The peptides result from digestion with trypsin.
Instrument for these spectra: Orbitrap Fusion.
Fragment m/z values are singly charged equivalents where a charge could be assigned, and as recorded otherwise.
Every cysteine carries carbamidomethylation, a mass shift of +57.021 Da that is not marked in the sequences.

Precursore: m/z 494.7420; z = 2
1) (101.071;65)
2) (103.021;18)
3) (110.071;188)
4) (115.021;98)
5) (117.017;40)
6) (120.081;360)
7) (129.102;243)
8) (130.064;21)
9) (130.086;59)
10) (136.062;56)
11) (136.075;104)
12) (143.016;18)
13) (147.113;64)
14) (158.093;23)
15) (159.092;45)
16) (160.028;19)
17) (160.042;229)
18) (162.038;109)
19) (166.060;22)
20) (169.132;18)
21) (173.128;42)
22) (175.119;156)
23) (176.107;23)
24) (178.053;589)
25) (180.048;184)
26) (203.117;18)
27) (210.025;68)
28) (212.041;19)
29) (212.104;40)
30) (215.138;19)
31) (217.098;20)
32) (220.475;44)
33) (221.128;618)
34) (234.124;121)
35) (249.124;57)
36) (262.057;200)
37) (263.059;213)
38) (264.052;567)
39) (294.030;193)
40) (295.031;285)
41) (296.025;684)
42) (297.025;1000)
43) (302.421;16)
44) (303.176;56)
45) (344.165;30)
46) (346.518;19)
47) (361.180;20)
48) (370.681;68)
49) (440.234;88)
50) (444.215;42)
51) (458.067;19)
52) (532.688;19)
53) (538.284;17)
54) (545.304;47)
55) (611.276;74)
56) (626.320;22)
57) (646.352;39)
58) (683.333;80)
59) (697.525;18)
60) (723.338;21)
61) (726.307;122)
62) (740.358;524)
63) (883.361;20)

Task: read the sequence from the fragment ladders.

Precursor (2+) at m/z 494.7420: neutral mass 987.469 Da.

y fragments, read from the C-terminus, starting with one water and one proton (19.018):
y1 175.119: +156.101 = R
y2 303.176: +128.057 = Q
y3 440.234: +137.058 = H
y4 626.320: +186.086 = W
y5 683.333: +57.013 = G
y6 740.358: +57.025 = G
MH+ minus the last y ion: 248.12 = a gap (could be F + T, in either order)

That gives [248.12 Da]GGWHQR; these steps do not settle the rest.

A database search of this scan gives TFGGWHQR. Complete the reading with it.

Gap 248.12 -> TF (248.116)
Whole peptide: calculated 987.467 Da, measured 987.469.

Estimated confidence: confident
Assignments: imm. Q 101.07 | imm. H 110.07 | imm. F 120.08 | y1-NH3 158.09 | imm. W 159.09 | y1 175.12 | a2 221.13 | b2 249.12 | y2 303.18 | y6^2 370.68 | y3 440.23 | y7^2 444.22 | y4 626.32 | y5 683.33 | y6-NH3 723.34 | y6 740.36